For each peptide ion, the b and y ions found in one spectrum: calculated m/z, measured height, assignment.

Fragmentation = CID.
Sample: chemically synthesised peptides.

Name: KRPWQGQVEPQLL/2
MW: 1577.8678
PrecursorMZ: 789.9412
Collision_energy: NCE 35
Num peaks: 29
245.186 1 y2
285.203 6 b2
373.245 1 y3
377.211 1 b6++
382.256 1 b3
441.241 1 b7++
470.297 33 y4
555.296 3 b9++
568.335 3 b4
599.340 3 y5
603.823 3 b10++
667.852 25 b11++
696.394 10 b5
698.408 2 y6
724.394 97 b12++
725.894 6 y12++
753.415 3 b6
826.467 2 y7
881.474 6 b7
883.488 3 y8
980.542 21 b8
1011.547 1 y9
1109.585 100 b9
1197.626 1 y10
1206.638 2 b10
1294.679 15 y11
1334.696 1 b11
1447.781 1 b12
1450.780 2 y12

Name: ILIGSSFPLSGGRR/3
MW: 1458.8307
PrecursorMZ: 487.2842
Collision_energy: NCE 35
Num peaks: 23
175.119 1 y1
223.135 1 y4++
227.175 22 b2
323.193 1 y6++
331.220 1 y2
340.259 4 b3
371.720 1 y7++
388.242 1 y3
397.281 1 b4
445.254 1 y8++
445.263 1 y4
532.286 5 y10++
532.295 5 y5
560.797 27 y11++
571.345 1 b6
617.339 100 y12++
643.367 1 b13++
645.379 1 y6
673.881 10 y13++
718.413 1 b7
742.432 1 y7
815.466 1 b8
889.500 1 y8

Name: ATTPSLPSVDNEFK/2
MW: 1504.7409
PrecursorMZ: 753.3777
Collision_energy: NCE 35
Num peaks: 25
274.140 1 b3
294.181 2 y2
371.193 1 b4
423.224 1 y3
458.225 1 b5
468.227 1 y8++
524.769 2 y9++
537.267 3 y4
571.309 14 b6
616.812 100 y11++
652.294 6 y5
667.335 42 y12++
717.859 2 y13++
838.394 1 y7
854.462 2 b9
935.447 88 y8
969.489 1 b10
1048.531 4 y9
1083.532 1 b11
1135.563 2 y10
1212.574 1 b12
1232.616 18 y11
1333.663 1 y12
1359.643 1 b13
1434.711 1 y13

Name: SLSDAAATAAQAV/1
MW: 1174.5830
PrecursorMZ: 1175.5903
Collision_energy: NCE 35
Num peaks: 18
388.219 1 y4
403.182 1 b4
459.256 1 y5
474.219 1 b5
545.257 2 b6
560.304 4 y6
616.294 4 b7
631.341 3 y7
702.378 2 y8
717.341 9 b8
773.415 1 y9
788.378 14 b9
859.416 23 b10
888.442 1 y10
975.474 2 y11
987.474 36 b11
1058.511 100 b12
1088.558 1 y12

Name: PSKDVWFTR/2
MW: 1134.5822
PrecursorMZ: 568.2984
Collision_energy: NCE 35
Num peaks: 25
175.119 2 y1
185.092 5 b2
214.611 1 b4++
264.145 1 b5++
276.167 6 y2
305.161 1 y4++
313.187 17 b3
354.695 1 y5++
357.184 1 b6++
412.208 2 y6++
423.235 21 y3
428.214 17 b4
430.719 2 b7++
476.256 71 y7++
481.243 2 b8++
519.772 54 y8++
527.282 26 b5
609.314 65 y4
708.383 56 y5
713.362 12 b6
823.410 100 y6
860.430 6 b7
951.505 24 y7
961.478 5 b8
1038.537 18 y8

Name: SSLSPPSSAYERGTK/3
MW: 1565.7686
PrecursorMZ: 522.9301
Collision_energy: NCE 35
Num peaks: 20
175.071 9 b2
288.155 4 b3
375.187 14 b4
377.198 1 y6++
456.233 1 y8++
472.240 1 b5
499.749 2 y9++
548.275 3 y10++
590.326 2 y5
596.801 77 y11++
631.804 1 b12++
640.318 100 y12++
696.859 89 y13++
710.839 1 b14++
753.389 1 y6
824.426 1 y7
911.458 1 y8
998.490 1 y9
1095.543 1 y10
1106.500 1 b11

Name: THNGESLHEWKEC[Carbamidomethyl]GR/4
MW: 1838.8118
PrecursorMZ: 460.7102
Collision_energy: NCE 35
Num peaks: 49
175.119 1 y1
177.082 1 b3++
217.108 1 y5+++
232.140 4 y2
239.114 33 b2
261.110 2 y4++
270.114 2 b5++
279.134 1 y6+++
313.630 1 b6++
322.148 1 y7+++
325.158 3 y5++
335.818 2 b9+++
353.157 5 b3
367.835 42 y8+++
370.172 1 b7++
392.171 13 y3
405.529 5 y9+++
410.178 2 b4
418.198 30 y6++
434.540 24 y10+++
438.702 11 b8++
477.554 5 y11+++
482.719 9 y7++
483.557 7 b12+++
496.561 31 y12+++
503.223 19 b9++
521.214 18 y4
534.576 100 y13+++
539.221 7 b5
551.248 31 y8++
580.262 12 y14+++
596.263 6 b10++
607.790 20 y9++
626.253 6 b6
649.309 3 y5
651.306 30 y10++
660.310 4 b11++
715.828 9 y11++
724.831 1 b12++
739.337 6 b7
744.338 10 y12++
801.360 1 y13++
833.357 1 b14++
835.388 3 y6
876.396 1 b8
964.431 1 y7
1005.438 1 b9
1101.489 1 y8
1191.518 1 b10

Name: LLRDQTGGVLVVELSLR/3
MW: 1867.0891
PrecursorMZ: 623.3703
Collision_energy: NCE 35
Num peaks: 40
175.119 2 y1
227.175 6 b2
288.203 29 y2
358.719 4 y6++
364.208 3 b6++
375.235 49 y3
383.277 4 b3
408.253 8 y7++
421.230 3 b8++
464.795 22 y8++
470.764 25 b9++
488.319 43 y4
498.303 3 b4
514.329 9 y9++
527.306 74 b10++
542.840 7 y10++
571.351 5 y11++
576.840 71 b11++
617.362 56 y5
626.362 1 b5
626.375 1 b12++
685.904 3 y13++
690.896 59 b13++
716.430 88 y6
727.410 7 b6
747.438 78 b14++
784.431 6 b7
790.954 100 b15++
815.499 44 y7
821.468 8 y15++
841.453 6 b8
878.010 3 y16++
928.583 16 y8
940.521 20 b9
1027.651 1 y9
1053.605 9 b10
1084.672 1 y10
1141.694 1 y11
1152.674 4 b11
1251.742 1 b12